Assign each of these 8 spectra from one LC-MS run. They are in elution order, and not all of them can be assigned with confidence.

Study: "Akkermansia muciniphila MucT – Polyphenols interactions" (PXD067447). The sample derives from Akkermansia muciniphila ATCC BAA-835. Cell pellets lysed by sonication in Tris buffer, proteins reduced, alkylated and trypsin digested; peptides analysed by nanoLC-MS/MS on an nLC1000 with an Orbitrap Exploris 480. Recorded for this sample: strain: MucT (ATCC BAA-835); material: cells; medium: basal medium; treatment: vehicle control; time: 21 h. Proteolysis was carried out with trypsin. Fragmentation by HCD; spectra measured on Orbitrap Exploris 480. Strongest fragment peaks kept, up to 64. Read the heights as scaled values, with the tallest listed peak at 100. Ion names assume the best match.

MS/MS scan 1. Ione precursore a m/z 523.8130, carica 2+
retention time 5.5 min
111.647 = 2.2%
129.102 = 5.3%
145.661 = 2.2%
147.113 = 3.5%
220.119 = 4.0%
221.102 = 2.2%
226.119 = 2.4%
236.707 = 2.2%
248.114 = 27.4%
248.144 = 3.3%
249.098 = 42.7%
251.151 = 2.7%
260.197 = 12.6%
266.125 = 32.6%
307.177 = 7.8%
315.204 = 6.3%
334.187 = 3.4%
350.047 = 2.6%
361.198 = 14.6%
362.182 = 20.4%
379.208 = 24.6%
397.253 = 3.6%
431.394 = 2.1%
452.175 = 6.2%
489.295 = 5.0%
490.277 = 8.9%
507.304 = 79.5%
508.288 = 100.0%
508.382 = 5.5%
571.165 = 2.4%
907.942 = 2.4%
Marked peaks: 147.11: y1+, 260.20: y2+, 129.10: y1-H2O+
Sequence: KSEKEKGLK
Confidence: speculative, 30%

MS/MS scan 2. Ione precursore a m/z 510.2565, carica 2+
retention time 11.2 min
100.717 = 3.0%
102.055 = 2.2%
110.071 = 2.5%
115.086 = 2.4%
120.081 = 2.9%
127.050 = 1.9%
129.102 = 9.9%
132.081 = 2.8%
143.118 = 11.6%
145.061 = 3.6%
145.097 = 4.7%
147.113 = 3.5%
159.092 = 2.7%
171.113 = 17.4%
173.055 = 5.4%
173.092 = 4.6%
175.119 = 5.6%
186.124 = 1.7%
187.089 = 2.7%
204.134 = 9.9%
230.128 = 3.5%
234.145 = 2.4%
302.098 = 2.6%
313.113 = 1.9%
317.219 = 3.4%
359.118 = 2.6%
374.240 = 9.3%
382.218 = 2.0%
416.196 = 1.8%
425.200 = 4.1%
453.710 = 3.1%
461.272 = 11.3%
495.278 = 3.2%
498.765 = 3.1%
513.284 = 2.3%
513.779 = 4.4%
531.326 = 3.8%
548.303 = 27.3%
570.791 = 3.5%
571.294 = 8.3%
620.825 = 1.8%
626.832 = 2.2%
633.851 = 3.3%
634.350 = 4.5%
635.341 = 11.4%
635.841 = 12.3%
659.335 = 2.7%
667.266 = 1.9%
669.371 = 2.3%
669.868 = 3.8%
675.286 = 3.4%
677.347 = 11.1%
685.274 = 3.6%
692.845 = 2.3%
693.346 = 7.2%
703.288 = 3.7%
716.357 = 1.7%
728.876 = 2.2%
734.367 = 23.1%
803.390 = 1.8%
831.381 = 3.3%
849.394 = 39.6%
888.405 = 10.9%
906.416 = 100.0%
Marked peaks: 317.22: y3+, 374.24: y4+, 461.27: y5+, 548.30: y6+, 677.35: y7+, 173.06: b2+, 703.29: b7+, 831.38: b8+, 416.20: b8++, 171.11: y2-H2O+, 659.34: y7-H2O+, 685.27: b7-H2O+, 145.06: a2+, 803.39: a8+, 102.06: imm E, 143.12: imm K(ac)
Sequence: DGK(ac)ESSGKAV
Confidence: firm, 98%
Bonds covered: 7 of 9
Taxon: Akkermansia muciniphila

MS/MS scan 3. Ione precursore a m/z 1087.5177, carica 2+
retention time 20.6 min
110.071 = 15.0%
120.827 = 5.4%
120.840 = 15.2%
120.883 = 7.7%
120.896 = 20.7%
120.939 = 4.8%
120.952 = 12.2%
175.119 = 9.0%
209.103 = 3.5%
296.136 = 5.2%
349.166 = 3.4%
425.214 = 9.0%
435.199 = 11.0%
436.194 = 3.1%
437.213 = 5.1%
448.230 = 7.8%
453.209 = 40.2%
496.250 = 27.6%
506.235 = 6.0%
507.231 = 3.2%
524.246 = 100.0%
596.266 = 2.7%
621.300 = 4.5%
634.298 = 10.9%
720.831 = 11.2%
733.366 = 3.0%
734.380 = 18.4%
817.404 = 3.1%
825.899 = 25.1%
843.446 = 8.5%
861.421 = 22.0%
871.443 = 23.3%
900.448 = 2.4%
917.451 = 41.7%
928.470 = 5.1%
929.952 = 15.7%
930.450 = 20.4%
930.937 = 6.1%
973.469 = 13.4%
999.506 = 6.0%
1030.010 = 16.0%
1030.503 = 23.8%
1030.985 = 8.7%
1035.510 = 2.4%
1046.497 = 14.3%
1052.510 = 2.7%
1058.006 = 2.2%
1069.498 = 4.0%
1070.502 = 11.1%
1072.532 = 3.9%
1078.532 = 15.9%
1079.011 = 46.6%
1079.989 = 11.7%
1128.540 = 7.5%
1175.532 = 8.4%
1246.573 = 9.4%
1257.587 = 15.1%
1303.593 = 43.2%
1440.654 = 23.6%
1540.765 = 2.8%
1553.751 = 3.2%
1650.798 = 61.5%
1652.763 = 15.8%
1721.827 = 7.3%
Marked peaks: nothing assigned
Sequence: unassigned

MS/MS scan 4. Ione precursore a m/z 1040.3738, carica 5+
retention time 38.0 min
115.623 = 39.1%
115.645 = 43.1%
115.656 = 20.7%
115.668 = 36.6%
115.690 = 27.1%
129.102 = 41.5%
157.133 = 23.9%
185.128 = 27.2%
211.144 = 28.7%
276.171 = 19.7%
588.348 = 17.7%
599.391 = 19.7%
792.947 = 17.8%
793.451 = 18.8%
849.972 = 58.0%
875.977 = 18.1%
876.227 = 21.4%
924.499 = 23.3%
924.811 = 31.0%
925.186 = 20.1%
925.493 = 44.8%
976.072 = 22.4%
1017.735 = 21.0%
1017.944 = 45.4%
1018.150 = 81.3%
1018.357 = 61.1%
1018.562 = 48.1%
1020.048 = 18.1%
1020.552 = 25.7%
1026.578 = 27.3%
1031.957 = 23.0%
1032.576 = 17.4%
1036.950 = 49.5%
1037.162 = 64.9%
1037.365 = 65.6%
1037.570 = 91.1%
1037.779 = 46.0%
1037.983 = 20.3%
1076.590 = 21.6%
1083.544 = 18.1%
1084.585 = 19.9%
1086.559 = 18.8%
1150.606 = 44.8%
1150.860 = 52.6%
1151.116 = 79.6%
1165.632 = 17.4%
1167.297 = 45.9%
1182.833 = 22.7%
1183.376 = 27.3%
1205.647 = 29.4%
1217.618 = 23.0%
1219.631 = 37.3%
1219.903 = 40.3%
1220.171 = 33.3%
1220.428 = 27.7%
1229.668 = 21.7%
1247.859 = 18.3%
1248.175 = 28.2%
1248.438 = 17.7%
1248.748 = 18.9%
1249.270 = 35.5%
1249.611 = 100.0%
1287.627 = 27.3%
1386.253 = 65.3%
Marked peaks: nothing assigned
Sequence: none found

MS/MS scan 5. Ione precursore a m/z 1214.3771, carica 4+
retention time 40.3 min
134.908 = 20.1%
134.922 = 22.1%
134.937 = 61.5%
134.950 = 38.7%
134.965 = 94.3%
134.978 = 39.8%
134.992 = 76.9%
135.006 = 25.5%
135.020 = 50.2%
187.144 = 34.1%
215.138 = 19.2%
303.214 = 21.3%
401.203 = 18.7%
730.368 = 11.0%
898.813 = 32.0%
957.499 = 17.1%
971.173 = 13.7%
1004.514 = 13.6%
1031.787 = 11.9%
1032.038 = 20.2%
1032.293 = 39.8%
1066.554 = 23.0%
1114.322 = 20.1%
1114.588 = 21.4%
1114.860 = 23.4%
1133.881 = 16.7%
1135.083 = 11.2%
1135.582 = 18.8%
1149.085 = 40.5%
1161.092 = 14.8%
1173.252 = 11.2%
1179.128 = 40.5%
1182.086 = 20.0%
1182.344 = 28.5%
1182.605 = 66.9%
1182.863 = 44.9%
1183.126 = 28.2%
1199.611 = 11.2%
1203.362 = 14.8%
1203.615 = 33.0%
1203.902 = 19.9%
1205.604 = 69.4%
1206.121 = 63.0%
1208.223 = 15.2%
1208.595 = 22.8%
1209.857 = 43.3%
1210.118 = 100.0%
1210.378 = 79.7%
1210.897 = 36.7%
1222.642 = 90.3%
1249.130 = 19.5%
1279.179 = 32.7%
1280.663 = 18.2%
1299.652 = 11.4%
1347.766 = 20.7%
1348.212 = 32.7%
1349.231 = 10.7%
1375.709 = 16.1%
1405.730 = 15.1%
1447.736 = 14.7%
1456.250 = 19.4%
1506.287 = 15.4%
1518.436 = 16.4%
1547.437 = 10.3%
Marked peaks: nothing assigned
Sequence: unidentified

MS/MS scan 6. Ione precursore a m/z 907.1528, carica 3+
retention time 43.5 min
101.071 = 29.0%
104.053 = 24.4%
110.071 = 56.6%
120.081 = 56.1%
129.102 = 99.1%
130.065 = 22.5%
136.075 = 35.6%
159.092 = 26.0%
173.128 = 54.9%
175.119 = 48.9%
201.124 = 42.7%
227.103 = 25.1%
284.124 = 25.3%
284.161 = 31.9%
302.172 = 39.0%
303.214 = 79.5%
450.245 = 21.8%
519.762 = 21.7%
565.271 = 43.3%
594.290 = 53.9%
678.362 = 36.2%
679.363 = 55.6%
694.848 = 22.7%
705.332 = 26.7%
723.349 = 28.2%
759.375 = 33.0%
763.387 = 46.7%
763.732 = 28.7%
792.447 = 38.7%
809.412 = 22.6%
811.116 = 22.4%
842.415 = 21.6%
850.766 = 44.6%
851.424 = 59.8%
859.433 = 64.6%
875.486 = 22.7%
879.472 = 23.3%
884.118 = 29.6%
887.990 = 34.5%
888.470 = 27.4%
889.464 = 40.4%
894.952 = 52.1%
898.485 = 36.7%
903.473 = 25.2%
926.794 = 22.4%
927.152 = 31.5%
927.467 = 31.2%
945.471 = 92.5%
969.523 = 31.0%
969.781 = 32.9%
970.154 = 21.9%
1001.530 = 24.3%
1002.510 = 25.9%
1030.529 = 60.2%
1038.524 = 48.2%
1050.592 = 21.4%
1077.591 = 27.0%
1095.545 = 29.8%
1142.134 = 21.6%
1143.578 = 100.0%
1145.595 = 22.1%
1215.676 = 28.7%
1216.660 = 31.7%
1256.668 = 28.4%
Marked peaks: nothing assigned
Sequence: unknown

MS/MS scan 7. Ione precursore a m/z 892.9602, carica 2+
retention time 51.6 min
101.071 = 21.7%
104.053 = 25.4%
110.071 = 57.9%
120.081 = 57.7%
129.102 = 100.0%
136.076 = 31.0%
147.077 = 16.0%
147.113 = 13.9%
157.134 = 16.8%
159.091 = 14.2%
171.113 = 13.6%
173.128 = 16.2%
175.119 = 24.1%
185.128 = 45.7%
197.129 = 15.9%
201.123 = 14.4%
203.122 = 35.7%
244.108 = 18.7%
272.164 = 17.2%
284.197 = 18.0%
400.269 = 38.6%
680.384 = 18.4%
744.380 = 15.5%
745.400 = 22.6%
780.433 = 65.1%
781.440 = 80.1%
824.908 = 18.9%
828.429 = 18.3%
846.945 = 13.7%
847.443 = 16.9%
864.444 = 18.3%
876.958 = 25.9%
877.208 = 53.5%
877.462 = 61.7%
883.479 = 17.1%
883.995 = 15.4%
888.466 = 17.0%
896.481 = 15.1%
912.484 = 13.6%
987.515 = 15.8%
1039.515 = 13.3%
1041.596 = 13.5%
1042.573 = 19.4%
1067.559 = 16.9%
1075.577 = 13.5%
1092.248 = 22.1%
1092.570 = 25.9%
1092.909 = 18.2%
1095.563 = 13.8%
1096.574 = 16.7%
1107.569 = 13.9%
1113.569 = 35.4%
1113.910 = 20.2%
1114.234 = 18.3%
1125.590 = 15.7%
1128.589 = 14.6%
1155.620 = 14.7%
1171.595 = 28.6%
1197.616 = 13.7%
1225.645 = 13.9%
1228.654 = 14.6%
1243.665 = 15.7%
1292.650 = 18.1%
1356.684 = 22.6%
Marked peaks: nothing assigned
Sequence: not identified

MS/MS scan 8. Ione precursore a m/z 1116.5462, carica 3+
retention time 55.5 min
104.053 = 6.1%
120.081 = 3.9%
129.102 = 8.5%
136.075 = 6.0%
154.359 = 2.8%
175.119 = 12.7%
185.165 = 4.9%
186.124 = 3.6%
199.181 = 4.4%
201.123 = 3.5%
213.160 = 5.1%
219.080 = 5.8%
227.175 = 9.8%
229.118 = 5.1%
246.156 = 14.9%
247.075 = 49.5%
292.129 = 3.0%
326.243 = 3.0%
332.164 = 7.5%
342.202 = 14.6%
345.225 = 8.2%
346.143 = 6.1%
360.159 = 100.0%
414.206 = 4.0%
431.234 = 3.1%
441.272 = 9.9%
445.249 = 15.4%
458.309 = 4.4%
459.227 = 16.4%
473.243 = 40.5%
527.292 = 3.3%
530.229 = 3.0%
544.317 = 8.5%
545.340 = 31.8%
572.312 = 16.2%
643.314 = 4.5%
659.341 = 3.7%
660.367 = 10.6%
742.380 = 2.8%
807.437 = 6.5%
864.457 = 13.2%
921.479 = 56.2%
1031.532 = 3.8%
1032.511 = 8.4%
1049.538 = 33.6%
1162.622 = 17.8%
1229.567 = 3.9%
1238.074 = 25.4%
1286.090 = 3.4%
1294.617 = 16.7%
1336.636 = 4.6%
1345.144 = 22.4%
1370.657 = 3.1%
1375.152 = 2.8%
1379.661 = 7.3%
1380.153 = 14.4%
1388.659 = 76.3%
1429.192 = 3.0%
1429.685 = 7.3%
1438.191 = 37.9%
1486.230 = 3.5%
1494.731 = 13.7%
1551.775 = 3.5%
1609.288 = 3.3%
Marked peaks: nothing assigned
Sequence: unassigned